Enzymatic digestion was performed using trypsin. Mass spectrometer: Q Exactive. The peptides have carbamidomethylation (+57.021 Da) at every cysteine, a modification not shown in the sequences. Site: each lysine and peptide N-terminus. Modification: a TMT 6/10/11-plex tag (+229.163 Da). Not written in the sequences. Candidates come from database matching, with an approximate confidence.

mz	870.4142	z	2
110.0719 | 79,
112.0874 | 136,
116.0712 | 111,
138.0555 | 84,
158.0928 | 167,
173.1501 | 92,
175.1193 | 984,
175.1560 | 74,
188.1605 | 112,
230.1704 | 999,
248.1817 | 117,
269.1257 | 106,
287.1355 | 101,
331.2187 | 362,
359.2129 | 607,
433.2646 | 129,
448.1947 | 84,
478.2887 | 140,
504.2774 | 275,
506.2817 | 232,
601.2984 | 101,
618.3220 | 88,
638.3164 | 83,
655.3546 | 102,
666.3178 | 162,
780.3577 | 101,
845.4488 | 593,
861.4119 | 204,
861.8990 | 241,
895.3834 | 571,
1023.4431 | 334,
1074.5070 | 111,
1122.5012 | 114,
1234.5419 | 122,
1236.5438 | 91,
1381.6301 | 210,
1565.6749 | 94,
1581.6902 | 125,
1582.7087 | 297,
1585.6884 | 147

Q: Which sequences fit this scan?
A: EFCNDQVNSLER [almost certain, 99%]

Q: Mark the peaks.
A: imm R-NH3 = 112.0874, y1-NH3 = 158.0928, y1 = 175.1193, cleaved tag = 230.1704, y2-NH3 = 287.1355, a1 = 331.2187, b1 = 359.2129, a2 = 478.2887, y4 = 504.2774, b2 = 506.2817, y5-NH3 = 601.2984, y5 = 618.3220, a3 = 638.3164, b3 = 666.3178, b4 = 780.3577, y7 = 845.4488, parent-H2O 2+ = 861.4119, parent-NH3 2+ = 861.8990, b5 = 895.3834, b6 = 1023.4431, y9 = 1074.5070, b7 = 1122.5012, y10 = 1234.5419, b8 = 1236.5438, y11 = 1381.6301

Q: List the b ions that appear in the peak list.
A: b1, b2, b3, b4, b5, b6, b7 and b8.

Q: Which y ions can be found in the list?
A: y1, y4, y5, y7, y9, y10 and y11.

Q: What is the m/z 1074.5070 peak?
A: The annotation at m/z 1074.5070 is y9, which stands for the last 9 residues (NDQVNSLER), charge 1+.